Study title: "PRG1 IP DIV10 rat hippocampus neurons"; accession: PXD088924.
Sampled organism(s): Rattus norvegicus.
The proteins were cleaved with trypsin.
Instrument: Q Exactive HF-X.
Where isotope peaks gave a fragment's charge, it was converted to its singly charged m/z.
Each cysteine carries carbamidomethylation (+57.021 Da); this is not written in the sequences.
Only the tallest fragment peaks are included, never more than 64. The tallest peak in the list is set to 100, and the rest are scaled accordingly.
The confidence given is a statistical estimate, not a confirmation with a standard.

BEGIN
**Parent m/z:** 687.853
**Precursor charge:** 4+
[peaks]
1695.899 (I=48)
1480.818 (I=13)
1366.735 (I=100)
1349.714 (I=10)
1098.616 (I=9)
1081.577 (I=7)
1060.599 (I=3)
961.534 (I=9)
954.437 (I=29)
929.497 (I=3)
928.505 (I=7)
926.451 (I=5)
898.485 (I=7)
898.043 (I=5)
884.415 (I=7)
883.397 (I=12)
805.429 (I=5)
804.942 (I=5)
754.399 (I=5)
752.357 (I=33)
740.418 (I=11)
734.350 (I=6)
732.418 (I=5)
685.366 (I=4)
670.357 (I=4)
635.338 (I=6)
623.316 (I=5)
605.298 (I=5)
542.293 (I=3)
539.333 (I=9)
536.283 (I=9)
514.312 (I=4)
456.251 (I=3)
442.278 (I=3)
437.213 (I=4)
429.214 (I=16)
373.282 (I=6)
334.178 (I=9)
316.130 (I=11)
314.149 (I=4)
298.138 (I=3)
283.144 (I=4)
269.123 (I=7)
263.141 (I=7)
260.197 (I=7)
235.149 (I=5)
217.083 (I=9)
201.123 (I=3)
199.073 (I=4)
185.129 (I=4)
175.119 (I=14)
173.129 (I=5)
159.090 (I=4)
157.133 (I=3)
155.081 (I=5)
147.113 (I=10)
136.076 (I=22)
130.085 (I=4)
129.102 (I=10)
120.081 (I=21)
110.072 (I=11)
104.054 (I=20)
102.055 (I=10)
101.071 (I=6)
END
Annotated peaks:
- y1, 175.12
- y9, 1098.62
- y11++, 635.34
- y12, 1366.74
- y12+++, 456.25
- y13++, 740.42
- y14++, 804.94
- y15, 1695.90
- b4, 437.21
- b5, 536.28
- b6, 623.32
- b7, 752.36
- b8, 883.40
- b9, 954.44
- y4-NH3, 514.31
- y12-NH3, 1349.71
- b6-H2O, 605.30
- b7-H2O, 734.35
- int PG, 155.08
- int TV-CO, 173.13
- int SE-H2O, 199.07
- int TV, 201.12
- int SE, 217.08
- int PGN, 269.12
- imm. E, 102.06
- imm. M, 104.05
- imm. H, 110.07
- imm. W, 159.09
First choice: HGLEVSEMAVSELPGNPNAVWTVRR, 0.99
PTMs: none; Molecular formula: C119H190N36O37S; Explained intensity: 60%; Bonds covered: 13 of 24; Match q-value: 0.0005; Source protein: Splicing factor 3B subunit 3 (Sf3b3, E9PT66); Residues: 440-464; Organism: Rattus norvegicus